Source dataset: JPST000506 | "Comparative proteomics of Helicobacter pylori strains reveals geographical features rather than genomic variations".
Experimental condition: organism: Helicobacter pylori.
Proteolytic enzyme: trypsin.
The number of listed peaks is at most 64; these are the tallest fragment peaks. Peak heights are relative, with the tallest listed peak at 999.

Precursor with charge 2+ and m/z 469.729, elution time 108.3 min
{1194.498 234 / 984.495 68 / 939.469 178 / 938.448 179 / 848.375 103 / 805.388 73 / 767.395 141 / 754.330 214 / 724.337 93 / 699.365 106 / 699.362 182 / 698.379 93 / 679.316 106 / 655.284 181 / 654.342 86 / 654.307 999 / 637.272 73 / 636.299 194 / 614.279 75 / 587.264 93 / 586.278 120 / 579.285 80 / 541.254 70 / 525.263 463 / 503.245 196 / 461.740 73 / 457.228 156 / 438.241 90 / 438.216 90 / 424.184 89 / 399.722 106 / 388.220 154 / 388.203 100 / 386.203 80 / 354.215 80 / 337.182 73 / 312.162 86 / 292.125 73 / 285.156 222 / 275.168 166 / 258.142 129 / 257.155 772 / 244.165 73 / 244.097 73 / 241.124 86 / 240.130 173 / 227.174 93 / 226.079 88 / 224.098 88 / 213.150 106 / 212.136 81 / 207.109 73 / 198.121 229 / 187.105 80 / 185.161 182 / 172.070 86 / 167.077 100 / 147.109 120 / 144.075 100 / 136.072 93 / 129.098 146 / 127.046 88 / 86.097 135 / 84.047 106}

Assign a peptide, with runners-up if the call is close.
1) (cam)-NLESYQK (0.90)

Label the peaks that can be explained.
* 86.097 = immonium L/I
* 144.075 = a1
* 172.070 = b1
* 258.142 = y2-NH3
* 275.168 = y2
* 285.156 = b2
* 386.203 = a3
* 438.241 = y3
* 525.263 = y4
* 636.299 = y5-H2O
* 637.272 = y5-NH3
* 654.307 = y5
* 767.395 = y6
* 938.448 = parent

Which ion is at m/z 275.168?
The annotation at m/z 275.168 is y2, which stands for the last 2 residues (QK), charge 1+.